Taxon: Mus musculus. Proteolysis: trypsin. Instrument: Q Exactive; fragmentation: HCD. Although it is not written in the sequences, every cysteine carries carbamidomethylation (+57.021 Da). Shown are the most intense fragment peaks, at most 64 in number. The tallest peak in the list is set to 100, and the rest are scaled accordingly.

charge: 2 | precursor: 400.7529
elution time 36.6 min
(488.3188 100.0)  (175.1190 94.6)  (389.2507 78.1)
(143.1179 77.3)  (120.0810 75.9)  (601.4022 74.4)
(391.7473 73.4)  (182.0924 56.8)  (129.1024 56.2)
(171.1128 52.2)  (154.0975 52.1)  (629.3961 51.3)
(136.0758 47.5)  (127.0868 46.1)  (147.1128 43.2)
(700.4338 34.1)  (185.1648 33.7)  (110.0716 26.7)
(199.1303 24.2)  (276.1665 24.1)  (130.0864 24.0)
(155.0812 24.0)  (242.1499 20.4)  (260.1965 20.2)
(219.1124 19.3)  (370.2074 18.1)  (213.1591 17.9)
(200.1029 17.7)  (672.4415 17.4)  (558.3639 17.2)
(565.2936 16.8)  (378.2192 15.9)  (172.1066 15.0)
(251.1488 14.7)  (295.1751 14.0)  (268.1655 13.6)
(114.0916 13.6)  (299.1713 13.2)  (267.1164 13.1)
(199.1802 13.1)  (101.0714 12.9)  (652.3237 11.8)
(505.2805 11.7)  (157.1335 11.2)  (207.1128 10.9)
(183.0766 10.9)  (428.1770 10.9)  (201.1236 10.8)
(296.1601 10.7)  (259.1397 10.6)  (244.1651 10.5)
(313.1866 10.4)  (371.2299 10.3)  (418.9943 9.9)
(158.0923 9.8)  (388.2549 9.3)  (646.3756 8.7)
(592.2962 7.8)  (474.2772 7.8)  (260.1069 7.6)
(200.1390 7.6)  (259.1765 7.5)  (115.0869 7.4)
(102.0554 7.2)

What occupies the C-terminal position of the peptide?
Arginine (R).

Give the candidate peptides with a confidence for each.
QAIVLTR (0.99)

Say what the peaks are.
175.1190: y(1); 276.1665: y(2); 389.2507: y(3); 488.3188: y(4); 601.4022: y(5); 672.4415: y(6); 200.1029: b(2); 313.1866: b(3); 158.0923: y(1)-NH3; 259.1397: y(2)-NH3; 182.0924: b(2)-H2O; 183.0766: b(2)-NH3; 295.1751: b(3)-H2O; 296.1601: b(3)-NH3; 101.0714: a(1); 172.1066: a(2); 391.7473: parent-H2O 2+

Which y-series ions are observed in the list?
y1, y2, y3, y4, y5 and y6.